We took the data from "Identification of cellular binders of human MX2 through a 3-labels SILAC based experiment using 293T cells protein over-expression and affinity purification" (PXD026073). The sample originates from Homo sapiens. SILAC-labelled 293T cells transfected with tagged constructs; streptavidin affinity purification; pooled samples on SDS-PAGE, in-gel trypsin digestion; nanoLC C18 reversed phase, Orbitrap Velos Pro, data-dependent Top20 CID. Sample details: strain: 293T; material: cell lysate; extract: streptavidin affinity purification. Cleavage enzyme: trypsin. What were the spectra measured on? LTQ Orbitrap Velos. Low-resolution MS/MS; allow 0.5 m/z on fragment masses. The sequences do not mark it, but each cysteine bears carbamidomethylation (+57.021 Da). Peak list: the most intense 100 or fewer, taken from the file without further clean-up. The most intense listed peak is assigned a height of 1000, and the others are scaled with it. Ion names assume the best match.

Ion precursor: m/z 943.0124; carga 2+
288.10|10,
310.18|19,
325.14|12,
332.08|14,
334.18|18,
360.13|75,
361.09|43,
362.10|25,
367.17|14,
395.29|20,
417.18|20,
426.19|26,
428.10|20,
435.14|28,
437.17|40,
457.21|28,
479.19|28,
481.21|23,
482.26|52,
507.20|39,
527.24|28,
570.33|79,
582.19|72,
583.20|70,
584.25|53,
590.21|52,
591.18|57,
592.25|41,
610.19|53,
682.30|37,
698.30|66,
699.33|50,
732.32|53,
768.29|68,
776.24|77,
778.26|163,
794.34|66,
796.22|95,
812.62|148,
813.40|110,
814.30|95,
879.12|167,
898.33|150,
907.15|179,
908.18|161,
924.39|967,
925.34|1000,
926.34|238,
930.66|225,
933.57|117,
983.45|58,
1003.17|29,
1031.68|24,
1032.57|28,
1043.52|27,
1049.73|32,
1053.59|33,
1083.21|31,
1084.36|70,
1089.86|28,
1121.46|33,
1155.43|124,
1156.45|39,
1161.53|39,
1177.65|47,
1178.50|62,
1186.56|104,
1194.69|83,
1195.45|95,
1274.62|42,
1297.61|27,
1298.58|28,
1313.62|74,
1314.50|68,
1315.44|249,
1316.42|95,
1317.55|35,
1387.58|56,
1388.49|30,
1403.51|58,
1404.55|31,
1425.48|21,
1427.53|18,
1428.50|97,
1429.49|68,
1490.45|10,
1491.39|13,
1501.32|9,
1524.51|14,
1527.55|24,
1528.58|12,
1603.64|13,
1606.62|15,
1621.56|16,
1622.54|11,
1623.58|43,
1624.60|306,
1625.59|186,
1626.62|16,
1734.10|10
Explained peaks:
395.29,y3
457.21,b5
482.26,y4
570.33,b6
812.62,y14²⁺
879.12,y15²⁺
898.33,y16-H2O²⁺
907.15,y16²⁺
933.57,prec-H2O²⁺
983.45,y8
1084.36,y9
1155.43,y10
1156.45,y10 M+1
1161.53,b11
1274.62,b12
1298.58,y11-NH3
1315.44,y11
1316.42,y11 M+1
1403.51,b13
1404.55,b13 M+1
1428.50,y12
1429.49,y12 M+1
1527.55,y13
1528.58,y13 M+1
1603.64,b15-H2O
1621.56,b15
1622.54,b15 M+1
1624.60,y14
1625.59,y14 M+1
Assignment: AGK[+4.0251]PVICATQMLESMIK[+4.0251]
Confidence in the match: 99%
Mods: a SILAC label on K3 and a SILAC label on K17
Formula: C80H133[2H]8N21O24S3
Calculated monoisotopic mass: 1884.0123 Da
Error: -1.1 ppm
Matched intensity: 31%
Cleavages seen: 14 of 16
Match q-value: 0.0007
From protein: Pyruvate kinase PKM (PKM, P14618)
Position in protein: 320-336
Measured neutral mass: 1884.010 Da
Residues the ladder does not order: Q10-M11, I16-K17